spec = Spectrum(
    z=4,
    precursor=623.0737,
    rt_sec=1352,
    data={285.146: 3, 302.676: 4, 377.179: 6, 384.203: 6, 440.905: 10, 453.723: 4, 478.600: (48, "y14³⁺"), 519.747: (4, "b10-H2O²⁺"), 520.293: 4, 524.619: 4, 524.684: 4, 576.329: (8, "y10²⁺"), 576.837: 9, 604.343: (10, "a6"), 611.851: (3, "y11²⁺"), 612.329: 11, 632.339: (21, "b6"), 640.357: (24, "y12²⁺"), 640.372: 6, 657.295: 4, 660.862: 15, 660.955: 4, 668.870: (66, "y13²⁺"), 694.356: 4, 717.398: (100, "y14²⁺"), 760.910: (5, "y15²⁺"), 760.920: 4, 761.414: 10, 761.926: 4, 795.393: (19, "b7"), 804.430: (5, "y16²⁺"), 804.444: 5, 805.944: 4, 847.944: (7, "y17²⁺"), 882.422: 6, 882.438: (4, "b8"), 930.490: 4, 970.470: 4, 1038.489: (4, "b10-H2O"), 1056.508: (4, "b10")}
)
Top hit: STSRSLYSSSPGGAYVTRSSAVRL
ID confidence: 0.90
Modified residues: none; Formula: C105H173N33O37; Precursor error: -0.5 ppm; Share of listed intensity explained: 71%; Bonds covered: 9 of 23; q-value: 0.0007; Protein's organism: Mus musculus

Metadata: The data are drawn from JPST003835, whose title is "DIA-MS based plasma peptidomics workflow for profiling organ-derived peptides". Sample origin: Mus musculus. Sample details: material: plasma; extract: endogenous peptide extract. Which protease was used? None; the peptides were measured undigested. Recorded on timsTOF HT.